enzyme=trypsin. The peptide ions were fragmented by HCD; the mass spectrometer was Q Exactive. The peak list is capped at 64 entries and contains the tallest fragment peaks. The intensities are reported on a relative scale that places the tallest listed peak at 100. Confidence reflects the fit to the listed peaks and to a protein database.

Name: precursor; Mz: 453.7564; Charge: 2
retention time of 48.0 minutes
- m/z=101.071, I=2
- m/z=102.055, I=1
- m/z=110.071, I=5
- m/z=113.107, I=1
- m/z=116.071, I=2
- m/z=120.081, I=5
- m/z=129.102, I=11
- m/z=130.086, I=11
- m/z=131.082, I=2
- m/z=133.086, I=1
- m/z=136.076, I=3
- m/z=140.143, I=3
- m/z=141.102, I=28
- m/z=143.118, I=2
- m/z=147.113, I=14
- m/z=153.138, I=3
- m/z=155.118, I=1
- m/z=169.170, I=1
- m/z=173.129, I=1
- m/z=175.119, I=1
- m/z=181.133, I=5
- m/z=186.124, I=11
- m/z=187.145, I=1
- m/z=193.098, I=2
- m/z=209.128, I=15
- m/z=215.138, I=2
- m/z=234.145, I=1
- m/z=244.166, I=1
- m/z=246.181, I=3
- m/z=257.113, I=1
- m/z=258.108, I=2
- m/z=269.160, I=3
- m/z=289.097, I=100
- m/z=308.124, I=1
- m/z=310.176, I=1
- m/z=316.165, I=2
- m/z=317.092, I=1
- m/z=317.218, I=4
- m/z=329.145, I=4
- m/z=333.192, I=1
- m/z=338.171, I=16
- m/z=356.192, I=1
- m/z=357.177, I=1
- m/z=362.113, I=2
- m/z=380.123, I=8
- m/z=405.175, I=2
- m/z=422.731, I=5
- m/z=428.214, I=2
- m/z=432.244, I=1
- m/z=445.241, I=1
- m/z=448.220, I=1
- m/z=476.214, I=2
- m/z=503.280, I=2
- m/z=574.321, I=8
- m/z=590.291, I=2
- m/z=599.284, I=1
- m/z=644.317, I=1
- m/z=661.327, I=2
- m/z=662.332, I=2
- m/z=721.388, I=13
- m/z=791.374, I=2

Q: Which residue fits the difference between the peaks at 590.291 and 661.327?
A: The spacing comes out at 71.036. That corresponds to alanine (A), residue mass 71.037.

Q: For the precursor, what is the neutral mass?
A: The expression (m/z − 1.00728) × 2 evaluates to 905.498 Da.

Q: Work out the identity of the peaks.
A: 120.08 is imm. F; 129.10 is y1-18; 130.09 is y1-17; 147.11 is y1; 186.12 is b1; 246.18 is y2; 258.11 is int. AAD; 316.17 is b2-17; 317.22 is y3; 329.15 is int. AADA; 333.19 is b2; 357.18 is int. ADAV; 405.18 is int. FAAD; 432.24 is y4; 445.24 is p-17(2+); 503.28 is y5; 574.32 is y6; 590.29 is b5; 661.33 is b6; 721.39 is y7

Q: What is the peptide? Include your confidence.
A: (cam)-KFAADAVK
ID confidence: very likely
Runners-up: K(cam)FAADAVK (long shot)
Localization is not certain.

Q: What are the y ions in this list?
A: y1, y2, y3, y4, y5, y6 and y7.

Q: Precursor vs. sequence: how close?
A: m/z (calc) = 453.7558; error = +1.3 ppm.

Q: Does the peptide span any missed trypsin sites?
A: n = 1; after K1.

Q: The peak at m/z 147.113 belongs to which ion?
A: Peak at m/z 147.113, assigned y1: the last residue (K), charge 1+.